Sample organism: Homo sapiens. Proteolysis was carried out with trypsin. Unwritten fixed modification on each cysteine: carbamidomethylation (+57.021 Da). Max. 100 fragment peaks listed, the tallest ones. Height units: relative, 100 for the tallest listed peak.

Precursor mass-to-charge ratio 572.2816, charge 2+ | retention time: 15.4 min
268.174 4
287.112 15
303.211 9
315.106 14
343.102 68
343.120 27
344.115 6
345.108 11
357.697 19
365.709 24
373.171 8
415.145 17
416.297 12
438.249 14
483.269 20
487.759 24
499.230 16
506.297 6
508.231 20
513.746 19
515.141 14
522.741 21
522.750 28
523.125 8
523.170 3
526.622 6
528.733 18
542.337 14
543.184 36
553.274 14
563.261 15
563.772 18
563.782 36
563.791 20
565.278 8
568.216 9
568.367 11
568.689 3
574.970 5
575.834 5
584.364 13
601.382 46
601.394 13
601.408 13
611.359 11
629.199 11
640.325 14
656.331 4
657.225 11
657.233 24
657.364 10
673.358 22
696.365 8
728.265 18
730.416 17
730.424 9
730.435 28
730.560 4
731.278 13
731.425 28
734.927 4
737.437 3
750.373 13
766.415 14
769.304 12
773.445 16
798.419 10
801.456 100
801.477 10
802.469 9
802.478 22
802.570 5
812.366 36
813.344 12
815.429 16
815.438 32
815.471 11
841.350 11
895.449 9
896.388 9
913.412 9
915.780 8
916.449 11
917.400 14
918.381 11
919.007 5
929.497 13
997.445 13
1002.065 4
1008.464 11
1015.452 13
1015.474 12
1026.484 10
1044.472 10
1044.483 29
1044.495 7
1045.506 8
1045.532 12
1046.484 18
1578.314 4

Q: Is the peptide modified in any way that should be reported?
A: Yes. To be listed: phosphorylation on Y2.

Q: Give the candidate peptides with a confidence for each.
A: VY[+79.9663]AENAIRK, near certain

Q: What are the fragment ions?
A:
| m/z | ion |
|---|---|
| 303.21 | y2 |
| 416.30 | y3 |
| 601.38 | y5 |
| 730.42 | y6 |
| 365.71 | y6^2 |
| 801.46 | y7 |
| 1044.48 | y8 |
| 522.75 | y8^2 |
| 343.10 | b2 |
| 543.18 | b4 |
| 657.23 | b5 |
| 728.27 | b6 |
| 841.35 | b7 |
| 997.45 | b8 |
| 499.23 | b8^2 |
| 1026.48 | y8-H2O |
| 513.75 | y8-H2O^2 |
| 315.11 | a2 |
| 563.77 | precursor-NH3^2 |

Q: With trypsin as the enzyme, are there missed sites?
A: The peptide has 1, after R8.

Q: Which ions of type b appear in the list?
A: b2, b4, b5, b6, b7 and b8.